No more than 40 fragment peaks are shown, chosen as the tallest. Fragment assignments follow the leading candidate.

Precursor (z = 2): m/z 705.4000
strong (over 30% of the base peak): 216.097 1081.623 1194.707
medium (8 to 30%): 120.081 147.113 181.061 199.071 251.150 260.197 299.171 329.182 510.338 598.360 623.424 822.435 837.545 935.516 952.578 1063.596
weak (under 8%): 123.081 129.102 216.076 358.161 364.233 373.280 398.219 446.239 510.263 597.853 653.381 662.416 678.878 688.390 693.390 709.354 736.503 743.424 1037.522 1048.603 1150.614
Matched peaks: b2 = 216.097 | y10 = 1194.707 | y9 = 1081.623 | y8 = 952.578 | y4 = 510.338 | b3 = 329.182 | y7 = 837.545 | y5 = 623.424 | y1 = 147.113 | internal-IH = 251.150 | y2 = 260.197 | b2-NH3 = 199.071 | internal-LIH = 364.233 | b10 = 1150.614 | y6 = 736.503 | y11-NH3^2+ = 653.381 | y10^2+ = 597.853 | b9 = 1037.522 | y1-H2O = 129.102 | y3 = 373.280 | internal-LQ(deam)D = 358.161 | b9-H2O^2+ = 510.263
Assignment: SQLQ(deam)DTLIHLIK
How sure: 99%
Next best: none
PTMs: deamidation on Q4; Elemental formula: C63H108N16O20; Intensity explained: 73%; Protein: mRNA-decapping enzyme 1A (DCP1A, Q9NPI6); Position in protein: 545-556; Taxon: Homo sapiens; Precursor neutral mass: 1408.785 Da; Order not fixed by the main ion series: S1-Q2

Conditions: The analysed material came from Homo sapiens. Sample details: run type: fraction series; strain: HEK293; material: cells; fraction: 18. The proteins were cleaved with trypsin. MS2 fragmentation method: HCD.